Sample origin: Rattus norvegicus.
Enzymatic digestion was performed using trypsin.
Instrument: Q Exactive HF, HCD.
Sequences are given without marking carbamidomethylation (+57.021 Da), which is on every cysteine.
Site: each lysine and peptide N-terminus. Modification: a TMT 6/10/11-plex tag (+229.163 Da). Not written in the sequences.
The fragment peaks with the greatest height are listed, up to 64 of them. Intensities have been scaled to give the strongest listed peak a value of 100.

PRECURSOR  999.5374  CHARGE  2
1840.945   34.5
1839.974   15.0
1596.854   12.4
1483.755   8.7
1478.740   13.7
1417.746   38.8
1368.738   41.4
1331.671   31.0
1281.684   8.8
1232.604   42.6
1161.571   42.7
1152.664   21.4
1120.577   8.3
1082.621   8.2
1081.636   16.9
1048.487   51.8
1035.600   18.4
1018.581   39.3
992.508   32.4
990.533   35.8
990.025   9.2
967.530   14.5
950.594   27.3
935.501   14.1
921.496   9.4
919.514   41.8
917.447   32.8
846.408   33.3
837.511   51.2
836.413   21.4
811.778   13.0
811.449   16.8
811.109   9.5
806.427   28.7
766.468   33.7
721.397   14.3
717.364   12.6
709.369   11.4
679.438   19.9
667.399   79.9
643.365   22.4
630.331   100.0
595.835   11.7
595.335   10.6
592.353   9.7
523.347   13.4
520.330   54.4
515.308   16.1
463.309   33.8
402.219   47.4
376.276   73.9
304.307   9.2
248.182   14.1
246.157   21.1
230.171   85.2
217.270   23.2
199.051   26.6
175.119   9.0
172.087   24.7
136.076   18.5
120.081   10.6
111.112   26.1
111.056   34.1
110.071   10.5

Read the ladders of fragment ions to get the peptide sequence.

Taking the precursor at m/z 999.5374 with its charge of 2+, we get a neutral mass of 1997.060 Da.

y series from the C-terminal end, starting value H2O + H+ (19.018):
y1 376.276: +357.258 = K(+229.16)
y2 463.309: +87.033 = S
y3 520.330: +57.021 = G
y4 667.399: +147.069 = F
y5 766.468: +99.069 = V
y6 837.511: +71.043 = A
y7 950.594: +113.083 = L/I
y8 1081.636: +131.042 = M
y9 1152.664: +71.028 = A
y11 1368.738: +216.074 = a gap that fits D + T, or E + S (order open)
y12 1483.755: +115.017 = D
y13 1596.854: +113.099 = L/I
The whole peptide (MH+) lies 401.21 above the last y ion, matching a gap that fits D + G, after taking off the terminal +229.16 (order open)

b series, N-terminal residue first, counted from a proton (1.007):
b2 402.219: +401.212 = a gap that fits D + G, after taking off the terminal +229.16 (order open)
b3 515.308: +113.089 = L/I
b4 630.331: +115.023 = D
b5 717.364: +87.033 = S
b6 846.408: +129.044 = E
b7 917.447: +71.039 = A
b8 1048.487: +131.040 = M
b9 1161.571: +113.084 = L/I
b10 1232.604: +71.033 = A
b11 1331.671: +99.067 = V
b12 1478.740: +147.069 = F
Delta (MH+ - H2O - last b): 501.32 = residues left unassigned

Putting the steps together: <gap 401.212>LDSEAMLAVFGSK. This is not a full sequence. Read L as L or I.

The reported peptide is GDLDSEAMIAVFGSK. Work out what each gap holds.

401.212: [TMT6plex]-GD, 401.211 by calculation
Peptide mass: 1997.055 Da (calculated).

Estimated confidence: 0.99
Explained peaks: 630.331 = b4 | 230.171 = whole tag | 667.399 = y4 | 376.276 = y1 | 520.330 = y3 | 1048.487 = b8 | 837.511 = y6 | 402.219 = b2 | 1161.571 = b9 | 1232.604 = b10 | 1368.738 = y11 | 990.533 = prec-18^2 | 463.309 = y2 | 766.468 = y5 | 846.408 = b6 | 917.447 = b7 | 1331.671 = b11 | 950.594 = y7 | 1152.664 = y9 | 1081.636 = y8 | 515.308 = b3 | 1478.740 = b12 | 717.364 = b5 | 1596.854 = y13 | 120.081 = imm(F) | 1483.755 = y12